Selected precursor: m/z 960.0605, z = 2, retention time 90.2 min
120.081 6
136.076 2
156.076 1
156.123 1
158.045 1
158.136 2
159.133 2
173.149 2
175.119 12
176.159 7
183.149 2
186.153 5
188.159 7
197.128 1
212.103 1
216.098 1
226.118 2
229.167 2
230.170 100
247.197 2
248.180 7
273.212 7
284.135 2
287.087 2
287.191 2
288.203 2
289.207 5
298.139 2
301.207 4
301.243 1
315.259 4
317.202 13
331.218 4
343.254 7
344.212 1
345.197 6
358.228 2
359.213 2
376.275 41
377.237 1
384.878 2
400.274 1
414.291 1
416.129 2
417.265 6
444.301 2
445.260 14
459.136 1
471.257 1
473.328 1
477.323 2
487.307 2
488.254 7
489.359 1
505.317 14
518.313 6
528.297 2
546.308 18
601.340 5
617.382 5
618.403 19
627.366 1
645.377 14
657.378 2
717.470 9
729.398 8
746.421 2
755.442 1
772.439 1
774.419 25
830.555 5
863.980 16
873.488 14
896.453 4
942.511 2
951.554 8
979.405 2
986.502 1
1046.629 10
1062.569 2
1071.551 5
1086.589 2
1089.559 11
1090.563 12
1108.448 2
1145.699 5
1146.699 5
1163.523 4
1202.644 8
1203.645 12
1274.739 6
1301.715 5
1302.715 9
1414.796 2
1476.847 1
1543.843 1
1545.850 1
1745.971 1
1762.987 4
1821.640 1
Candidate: [+229.1629]-SQTVEVSEIVLEK[+229.1629]
Probability correct: 0.99
Close rivals: none
Mods: a TMT 6/10/11-plex tag on the N-terminus and a TMT 6/10/11-plex tag on K13
Theoretical neutral mass: 1918.1029 Da
Explained intensity: 63%
Bonds covered: 11 of 12
Organism: Drosophila melanogaster
Assignments:
y1: 376.28
y2: 505.32
y3: 618.40
y4: 717.47
y5: 830.56
y7: 1046.63
y8: 1145.70
y9: 1274.74
b1: 317.20
b2: 445.26
b3: 546.31
b4: 645.38
b5: 774.42
b6: 873.49
b8: 1089.56
b9: 1202.64
b10: 1301.72
b11: 1414.80
b12: 1543.84
y2-H2O: 487.31
b3-H2O: 528.30
b4-H2O: 627.37
b7-H2O: 942.51
b8-H2O: 1071.55
a1: 289.21
a2: 417.27
a3: 518.31
a4: 617.38
a5: 746.42
whole tag: 230.17
b8 iso1: 1090.56
y8 iso1: 1146.70

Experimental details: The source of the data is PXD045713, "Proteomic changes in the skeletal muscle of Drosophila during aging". Taxon: Drosophila melanogaster. The sample: run type: fraction series; strain: w1118; material: thorax (skeletal muscle), male; mixed conditions: age 1 week and 8 weeks; fraction: 10. Enzyme: trypsin. Peptides were fragmented with HCD and the spectra were recorded on Orbitrap Fusion.